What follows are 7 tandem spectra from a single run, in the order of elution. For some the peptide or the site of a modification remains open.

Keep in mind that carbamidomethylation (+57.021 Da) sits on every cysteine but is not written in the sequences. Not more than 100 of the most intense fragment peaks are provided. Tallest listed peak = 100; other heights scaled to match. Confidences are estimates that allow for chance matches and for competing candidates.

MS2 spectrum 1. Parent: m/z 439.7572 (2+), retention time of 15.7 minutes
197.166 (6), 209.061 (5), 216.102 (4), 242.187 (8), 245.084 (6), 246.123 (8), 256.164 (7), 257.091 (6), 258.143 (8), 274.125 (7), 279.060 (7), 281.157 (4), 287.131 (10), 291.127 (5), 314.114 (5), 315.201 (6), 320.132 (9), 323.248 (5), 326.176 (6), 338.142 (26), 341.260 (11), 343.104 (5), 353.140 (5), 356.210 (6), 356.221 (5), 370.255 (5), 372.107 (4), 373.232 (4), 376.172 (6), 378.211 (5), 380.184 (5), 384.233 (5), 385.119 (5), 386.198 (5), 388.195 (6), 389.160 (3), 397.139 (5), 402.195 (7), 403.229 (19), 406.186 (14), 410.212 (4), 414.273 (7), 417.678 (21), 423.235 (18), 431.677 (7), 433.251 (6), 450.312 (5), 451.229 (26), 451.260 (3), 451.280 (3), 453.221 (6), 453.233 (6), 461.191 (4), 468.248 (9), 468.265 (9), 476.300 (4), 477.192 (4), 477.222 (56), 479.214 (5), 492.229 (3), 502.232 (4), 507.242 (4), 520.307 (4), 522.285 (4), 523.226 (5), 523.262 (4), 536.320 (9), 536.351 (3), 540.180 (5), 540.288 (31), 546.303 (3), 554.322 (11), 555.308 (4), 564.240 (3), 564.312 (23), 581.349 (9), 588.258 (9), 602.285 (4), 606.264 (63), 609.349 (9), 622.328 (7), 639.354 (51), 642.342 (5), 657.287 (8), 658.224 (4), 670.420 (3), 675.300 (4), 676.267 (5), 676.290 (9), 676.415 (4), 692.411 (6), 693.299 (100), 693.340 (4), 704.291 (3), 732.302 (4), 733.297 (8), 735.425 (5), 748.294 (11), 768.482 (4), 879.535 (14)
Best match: HAELLKPA, probability 50%
Identified fragments:
315.201,y3
320.132,b3-H2O
338.142,b3
423.235,a4
451.229,b4
536.320,a5
546.303,b5-H2O
564.312,b5
670.420,y6
692.411,b6

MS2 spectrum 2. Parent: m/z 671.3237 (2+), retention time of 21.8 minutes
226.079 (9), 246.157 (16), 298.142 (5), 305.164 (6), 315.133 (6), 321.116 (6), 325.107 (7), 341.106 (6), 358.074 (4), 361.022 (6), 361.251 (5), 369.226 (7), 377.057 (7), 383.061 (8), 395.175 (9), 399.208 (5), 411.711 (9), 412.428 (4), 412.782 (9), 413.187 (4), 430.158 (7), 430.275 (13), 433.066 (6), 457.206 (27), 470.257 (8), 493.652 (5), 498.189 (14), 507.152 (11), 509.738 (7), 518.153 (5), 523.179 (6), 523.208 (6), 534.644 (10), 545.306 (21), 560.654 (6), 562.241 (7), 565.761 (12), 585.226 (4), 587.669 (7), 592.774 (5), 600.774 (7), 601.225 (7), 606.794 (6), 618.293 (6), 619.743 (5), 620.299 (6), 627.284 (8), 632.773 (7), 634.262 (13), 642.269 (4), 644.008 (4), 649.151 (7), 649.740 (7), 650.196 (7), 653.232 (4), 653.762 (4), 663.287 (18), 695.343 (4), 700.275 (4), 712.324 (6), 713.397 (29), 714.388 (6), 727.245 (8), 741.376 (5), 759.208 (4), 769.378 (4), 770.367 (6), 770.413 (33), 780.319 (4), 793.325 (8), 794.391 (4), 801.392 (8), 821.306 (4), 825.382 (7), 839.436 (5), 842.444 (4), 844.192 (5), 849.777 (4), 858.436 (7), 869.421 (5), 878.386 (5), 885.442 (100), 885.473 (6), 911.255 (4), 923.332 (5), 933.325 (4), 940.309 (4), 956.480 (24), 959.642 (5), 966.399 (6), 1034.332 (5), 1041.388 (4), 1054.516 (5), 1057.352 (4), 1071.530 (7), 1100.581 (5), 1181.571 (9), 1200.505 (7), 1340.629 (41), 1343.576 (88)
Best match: no reliable match

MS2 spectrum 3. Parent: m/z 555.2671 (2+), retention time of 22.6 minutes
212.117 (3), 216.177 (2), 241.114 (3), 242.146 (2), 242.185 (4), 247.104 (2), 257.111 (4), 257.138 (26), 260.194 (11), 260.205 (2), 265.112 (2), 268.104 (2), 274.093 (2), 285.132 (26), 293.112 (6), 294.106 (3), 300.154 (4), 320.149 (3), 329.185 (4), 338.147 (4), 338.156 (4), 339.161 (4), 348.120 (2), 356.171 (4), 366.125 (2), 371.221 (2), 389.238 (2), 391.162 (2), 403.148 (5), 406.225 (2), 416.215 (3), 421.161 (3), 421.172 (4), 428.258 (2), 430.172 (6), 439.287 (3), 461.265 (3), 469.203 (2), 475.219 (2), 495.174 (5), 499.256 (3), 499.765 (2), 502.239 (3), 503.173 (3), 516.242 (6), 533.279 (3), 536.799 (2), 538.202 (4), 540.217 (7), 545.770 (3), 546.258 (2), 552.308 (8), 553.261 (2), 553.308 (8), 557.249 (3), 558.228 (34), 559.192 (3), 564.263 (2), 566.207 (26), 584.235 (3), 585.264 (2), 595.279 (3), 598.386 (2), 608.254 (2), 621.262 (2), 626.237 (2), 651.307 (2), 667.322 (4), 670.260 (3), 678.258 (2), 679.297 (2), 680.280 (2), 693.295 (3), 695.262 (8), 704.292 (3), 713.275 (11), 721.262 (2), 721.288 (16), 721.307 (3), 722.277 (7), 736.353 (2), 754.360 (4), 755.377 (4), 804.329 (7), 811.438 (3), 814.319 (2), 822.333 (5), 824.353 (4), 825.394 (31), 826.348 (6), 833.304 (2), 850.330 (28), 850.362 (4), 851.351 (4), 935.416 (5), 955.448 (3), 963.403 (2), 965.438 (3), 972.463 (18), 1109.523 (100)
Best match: HFASDYEIK, probability 99%
Chemical formula: C51H72N12O16
Bond coverage: 8 of 8
Identified fragments:
242.185,y2-H2O
257.138,a2
260.194,y2
285.132,b2
338.156,b3-H2O
356.171,b3
366.125,internal SDY
371.221,y3-H2O
389.238,y3
421.172,internal FASD
540.217,b5-H2O
546.258,parent-H2O^2+
552.308,y4
558.228,b5
667.322,y5
693.295,a6
721.288,b6
736.353,y6-H2O
754.360,y6
822.333,a7
825.394,y7
850.330,b7
935.416,a8
955.448,y8-NH3
963.403,b8
972.463,y8
1109.523,parent

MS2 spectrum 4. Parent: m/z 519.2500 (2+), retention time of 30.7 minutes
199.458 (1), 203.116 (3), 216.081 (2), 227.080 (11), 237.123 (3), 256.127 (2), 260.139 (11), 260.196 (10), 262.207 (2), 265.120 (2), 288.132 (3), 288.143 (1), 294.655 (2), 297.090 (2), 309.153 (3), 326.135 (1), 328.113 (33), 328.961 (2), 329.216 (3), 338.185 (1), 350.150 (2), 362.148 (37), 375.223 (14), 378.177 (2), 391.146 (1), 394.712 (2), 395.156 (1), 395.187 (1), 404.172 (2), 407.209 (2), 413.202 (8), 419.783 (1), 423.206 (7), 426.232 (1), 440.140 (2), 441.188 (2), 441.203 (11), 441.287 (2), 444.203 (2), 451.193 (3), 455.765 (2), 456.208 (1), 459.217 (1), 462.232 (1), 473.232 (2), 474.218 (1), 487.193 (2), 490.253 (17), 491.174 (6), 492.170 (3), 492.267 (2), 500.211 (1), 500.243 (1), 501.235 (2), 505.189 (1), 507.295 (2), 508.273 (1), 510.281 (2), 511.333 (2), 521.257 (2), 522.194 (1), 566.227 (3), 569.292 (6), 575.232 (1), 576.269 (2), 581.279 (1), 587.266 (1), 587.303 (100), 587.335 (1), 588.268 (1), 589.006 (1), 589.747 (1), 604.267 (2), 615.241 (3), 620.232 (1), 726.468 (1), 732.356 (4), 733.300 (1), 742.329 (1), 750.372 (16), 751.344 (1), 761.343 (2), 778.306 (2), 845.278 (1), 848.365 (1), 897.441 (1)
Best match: GT(-18.01)FYPDDLK, probability 90%
Chemical formula: C49H68N10O15
Bond coverage: 6 of 8
Identified fragments:
260.139,a3
260.196,y2
288.132,b3
328.113,internal PDD
375.223,y3
451.193,b4
473.232,y4-NH3
490.253,y4
491.174,internal YPDD
569.292,y5-H2O
587.303,y5
732.356,y6-H2O
750.372,y6
778.306,b7
897.441,y7

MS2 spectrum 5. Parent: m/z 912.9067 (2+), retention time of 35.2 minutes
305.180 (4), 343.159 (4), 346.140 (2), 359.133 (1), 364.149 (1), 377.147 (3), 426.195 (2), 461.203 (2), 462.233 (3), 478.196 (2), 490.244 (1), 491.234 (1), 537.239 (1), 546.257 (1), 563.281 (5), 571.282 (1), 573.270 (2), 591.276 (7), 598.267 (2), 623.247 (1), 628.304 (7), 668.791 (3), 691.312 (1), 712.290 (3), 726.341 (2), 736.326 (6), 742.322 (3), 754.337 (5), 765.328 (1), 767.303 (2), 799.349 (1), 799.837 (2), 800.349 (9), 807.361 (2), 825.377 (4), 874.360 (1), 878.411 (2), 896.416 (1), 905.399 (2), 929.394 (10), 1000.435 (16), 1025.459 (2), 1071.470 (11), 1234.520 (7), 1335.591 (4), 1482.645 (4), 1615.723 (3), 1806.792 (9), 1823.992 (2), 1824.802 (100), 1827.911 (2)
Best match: GGIDFTYAAEGDGHEASK, probability 99%
Chemical formula: C78H113N21O30
Bond coverage: 11 of 17
Identified fragments:
305.180,y3
343.159,b4
346.140,internal DFT-H2O
364.149,internal DFT
563.281,a6
571.282,y5
573.270,b6-H2O
591.276,b6
628.304,y6
726.341,a7
736.326,b7-H2O
754.337,b7
799.349,y15^2+
800.349,y8
807.361,b8-H2O
825.377,b8
878.411,b9-H2O
896.416,b9
929.394,y9
1000.435,y10
1025.459,b10
1071.470,y11
1234.520,y12
1335.591,y13
1482.645,y14
1824.802,parent

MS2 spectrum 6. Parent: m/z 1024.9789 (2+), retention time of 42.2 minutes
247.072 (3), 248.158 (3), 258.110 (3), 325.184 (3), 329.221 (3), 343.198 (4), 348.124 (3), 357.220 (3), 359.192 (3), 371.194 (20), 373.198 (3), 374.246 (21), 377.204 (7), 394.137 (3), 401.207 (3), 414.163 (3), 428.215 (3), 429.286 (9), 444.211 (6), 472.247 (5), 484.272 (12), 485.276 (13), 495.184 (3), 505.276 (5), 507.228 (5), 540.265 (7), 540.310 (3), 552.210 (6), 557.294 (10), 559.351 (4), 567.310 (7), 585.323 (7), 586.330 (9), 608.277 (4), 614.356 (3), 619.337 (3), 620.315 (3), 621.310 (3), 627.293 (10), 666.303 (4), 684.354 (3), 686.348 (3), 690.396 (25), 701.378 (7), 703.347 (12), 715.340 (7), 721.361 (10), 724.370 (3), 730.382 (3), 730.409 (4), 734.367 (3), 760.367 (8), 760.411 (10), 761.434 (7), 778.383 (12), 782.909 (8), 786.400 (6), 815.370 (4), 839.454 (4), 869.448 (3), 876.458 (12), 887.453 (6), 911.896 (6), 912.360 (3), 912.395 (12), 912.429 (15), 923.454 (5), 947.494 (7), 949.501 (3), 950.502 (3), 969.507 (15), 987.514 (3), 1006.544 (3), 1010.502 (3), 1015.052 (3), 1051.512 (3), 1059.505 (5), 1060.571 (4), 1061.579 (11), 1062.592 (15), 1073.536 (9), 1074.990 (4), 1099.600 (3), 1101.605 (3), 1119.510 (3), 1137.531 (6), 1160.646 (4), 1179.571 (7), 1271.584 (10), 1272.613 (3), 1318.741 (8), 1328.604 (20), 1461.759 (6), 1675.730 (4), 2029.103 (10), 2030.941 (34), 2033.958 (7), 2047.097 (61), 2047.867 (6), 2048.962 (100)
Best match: ILFMN(+0.98)TGPDFPTSSYETK, probability 98%
Chemical formula: C93H137N19O31S
Bond coverage: 13 of 17
Identified fragments:
248.158,y2
348.124,internal MN(+0.98)T
359.192,y3-H2O
374.246,b3
377.204,y3
505.276,b4
507.228,internal LFMN(+0.98)
540.265,y4
620.315,b5
627.293,y5
703.347,b6-H2O
715.340,y13^2+
721.361,b6
760.367,b7-H2O
778.383,b7
815.370,y7
911.896,y16^2+
912.395,y16^2+ 13C
912.429,y8
1059.505,y9
1119.510,b10-H2O
1137.531,b10
1271.584,y11
1328.604,y12
1675.730,y15
2048.962,parent

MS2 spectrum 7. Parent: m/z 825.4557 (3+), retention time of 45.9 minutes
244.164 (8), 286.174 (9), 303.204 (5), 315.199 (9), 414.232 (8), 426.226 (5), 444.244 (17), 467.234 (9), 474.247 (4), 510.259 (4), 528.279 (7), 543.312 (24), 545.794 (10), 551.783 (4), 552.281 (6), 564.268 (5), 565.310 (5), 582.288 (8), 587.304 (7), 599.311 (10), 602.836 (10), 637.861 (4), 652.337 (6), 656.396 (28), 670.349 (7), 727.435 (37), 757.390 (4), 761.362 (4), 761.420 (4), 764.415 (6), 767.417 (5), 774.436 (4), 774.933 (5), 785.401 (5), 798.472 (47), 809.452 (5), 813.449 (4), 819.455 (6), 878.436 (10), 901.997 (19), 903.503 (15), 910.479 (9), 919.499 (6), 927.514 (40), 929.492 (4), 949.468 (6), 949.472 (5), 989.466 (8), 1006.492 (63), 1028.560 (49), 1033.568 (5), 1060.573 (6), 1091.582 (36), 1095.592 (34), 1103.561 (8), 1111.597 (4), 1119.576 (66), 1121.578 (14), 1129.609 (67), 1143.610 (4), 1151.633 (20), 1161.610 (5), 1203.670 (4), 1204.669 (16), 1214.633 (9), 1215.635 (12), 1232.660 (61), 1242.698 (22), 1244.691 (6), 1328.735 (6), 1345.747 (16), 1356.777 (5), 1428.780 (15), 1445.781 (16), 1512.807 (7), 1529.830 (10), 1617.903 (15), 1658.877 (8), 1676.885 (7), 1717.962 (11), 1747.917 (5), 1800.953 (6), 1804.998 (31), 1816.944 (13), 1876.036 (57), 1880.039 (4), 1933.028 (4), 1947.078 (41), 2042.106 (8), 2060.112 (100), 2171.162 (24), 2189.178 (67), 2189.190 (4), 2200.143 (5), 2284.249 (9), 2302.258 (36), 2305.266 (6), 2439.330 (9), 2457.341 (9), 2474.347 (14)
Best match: not identified

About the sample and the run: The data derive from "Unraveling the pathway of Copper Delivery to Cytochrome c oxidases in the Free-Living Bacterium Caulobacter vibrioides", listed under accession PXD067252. The origin of the sample is Caulobacter vibrioides NA1000. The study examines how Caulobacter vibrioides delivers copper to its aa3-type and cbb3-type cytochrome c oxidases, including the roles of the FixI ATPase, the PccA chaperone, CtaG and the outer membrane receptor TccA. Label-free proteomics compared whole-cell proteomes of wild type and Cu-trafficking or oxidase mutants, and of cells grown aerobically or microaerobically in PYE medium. The sample: strain: NA1000; material: whole cells. Cleavage enzyme: trypsin. The mass spectrometer used for acquisition was timsTOF Pro.